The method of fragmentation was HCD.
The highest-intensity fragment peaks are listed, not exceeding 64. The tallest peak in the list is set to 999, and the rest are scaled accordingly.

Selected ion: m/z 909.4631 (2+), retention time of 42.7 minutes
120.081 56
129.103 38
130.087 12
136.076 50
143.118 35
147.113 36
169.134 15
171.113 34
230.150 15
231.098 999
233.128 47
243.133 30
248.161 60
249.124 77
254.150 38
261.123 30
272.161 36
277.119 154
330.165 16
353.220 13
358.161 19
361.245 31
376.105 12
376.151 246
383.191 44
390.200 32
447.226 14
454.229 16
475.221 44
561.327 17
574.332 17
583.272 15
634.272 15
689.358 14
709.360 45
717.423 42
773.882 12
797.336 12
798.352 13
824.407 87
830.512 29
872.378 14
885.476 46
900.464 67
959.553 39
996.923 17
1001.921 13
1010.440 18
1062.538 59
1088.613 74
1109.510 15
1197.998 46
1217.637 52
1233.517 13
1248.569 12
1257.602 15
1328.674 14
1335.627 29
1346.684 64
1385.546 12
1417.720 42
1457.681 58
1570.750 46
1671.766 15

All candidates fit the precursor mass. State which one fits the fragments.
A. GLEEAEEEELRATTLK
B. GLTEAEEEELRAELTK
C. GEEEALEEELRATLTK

Answer: B (GLTEAEEEELRAELTK).

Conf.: 99%
Peaks accounted for: 129.103 y1-H2O; 130.087 y1-NH3; 143.118 a2; 147.113 y1; 171.113 b2; 230.150 y2-H2O; 248.161 y2; 254.150 b3-H2O; 272.161 b3; 361.245 y3; 383.191 b4-H2O; 454.229 b5-H2O; 561.327 y5; 583.272 b6-H2O; 709.360 y12 2+; 717.423 y6; 773.882 y13 2+; 824.407 y14 2+; 830.512 y7; 900.464 parent-H2O 2+; 959.553 y8; 1217.637 y10; 1257.602 b11; 1328.674 y11-H2O; 1346.684 y11; 1417.720 y12; 1457.681 b13; 1570.750 b14